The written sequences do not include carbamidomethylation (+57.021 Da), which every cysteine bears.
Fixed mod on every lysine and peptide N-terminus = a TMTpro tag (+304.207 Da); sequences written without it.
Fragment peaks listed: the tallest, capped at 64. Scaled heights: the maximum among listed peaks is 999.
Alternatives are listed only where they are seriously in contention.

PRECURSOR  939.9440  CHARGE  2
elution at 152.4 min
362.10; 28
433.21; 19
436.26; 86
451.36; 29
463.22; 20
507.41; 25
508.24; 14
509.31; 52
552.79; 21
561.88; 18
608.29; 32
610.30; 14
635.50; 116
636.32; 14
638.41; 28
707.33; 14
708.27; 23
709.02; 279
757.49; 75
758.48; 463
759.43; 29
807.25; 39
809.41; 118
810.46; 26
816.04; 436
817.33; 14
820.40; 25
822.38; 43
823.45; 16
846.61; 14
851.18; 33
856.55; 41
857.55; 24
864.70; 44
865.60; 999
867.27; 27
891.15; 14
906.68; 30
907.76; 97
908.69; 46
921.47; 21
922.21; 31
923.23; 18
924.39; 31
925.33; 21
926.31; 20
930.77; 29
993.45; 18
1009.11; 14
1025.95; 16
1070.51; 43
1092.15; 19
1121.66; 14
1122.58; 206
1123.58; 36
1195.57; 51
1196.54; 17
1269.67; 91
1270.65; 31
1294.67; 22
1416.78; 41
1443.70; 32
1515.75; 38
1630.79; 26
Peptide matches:
1. MAMGNPSEFFVDVM (confidence 99%)
Formula: C77[13C]7H128N16[15N]2O24S3
Calculated mass: 1877.8687 Da
Precursor error: +2.5 ppm
Backbone bonds with an ion: 9 of 13
Precursor neutral mass: 1877.873 Da
Peak annotations: 436.26 b1; 463.22 y4; 507.41 b2; 638.41 b3; 757.49 y6; 809.41 b5; 810.46 b5 isotope; 1070.51 y9; 1122.58 b8; 1123.58 b8 isotope; 1269.67 b9; 1270.65 b9 isotope; 1416.78 b10; 1443.70 y13; 1515.75 b11; 1630.79 b12

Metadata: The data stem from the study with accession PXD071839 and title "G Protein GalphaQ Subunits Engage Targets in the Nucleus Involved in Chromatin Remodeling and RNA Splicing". In terms of species, the sample is from Homo sapiens. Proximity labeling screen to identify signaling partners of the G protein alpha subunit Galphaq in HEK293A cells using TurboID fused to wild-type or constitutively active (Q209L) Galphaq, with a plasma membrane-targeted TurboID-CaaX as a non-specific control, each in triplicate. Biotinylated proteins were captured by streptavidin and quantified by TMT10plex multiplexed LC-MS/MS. Experimental condition: strain: HEK293A; material: cells; extract: streptavidin pulldown of biotinylated proteins; multiplexed conditions: Galphaq(Q209L)-TurboID, Galphaq(wild type)-TurboID, TurboID-CaaX control. Digested with trypsin. The spectra come from Orbitrap Fusion, and fragmentation was by CID. MS2 resolution: low (0.5 m/z tolerance).